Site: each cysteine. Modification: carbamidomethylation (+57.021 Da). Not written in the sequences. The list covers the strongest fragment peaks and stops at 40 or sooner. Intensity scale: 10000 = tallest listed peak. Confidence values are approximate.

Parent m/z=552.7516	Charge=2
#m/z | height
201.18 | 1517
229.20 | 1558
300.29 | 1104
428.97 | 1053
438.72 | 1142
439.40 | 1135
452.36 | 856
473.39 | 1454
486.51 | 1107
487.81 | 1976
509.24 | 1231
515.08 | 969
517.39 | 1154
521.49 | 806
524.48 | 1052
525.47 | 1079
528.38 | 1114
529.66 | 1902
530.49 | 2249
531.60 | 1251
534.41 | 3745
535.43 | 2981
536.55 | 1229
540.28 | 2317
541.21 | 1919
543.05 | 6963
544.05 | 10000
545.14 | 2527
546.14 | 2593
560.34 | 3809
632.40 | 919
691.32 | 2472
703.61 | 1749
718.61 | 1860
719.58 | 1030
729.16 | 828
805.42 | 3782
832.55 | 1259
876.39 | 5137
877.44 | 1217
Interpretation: DLANMSGDGPK (confidence 99%)
Formula: C44H73N13O18S
Calculated mass: 1103.4917 Da
Explained intensity: 41%
Peak annotations: 544.05 is prec-H2O^2, 876.39 is y9, 560.34 is y6, 805.42 is y8, 691.32 is y7, 229.20 is b2, 201.18 is a2, 473.39 is y5, 877.44 is y9 13C, 438.72 is y9^2, 300.29 is b3, 632.40 is b6

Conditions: Source species: Magallana gigas. Sample conditions: material: gill mitochondria; extract: phosphoprotein-enriched mitochondrial proteins. The digestion used trypsin. The fragment scans are low resolution (about ±0.5 m/z).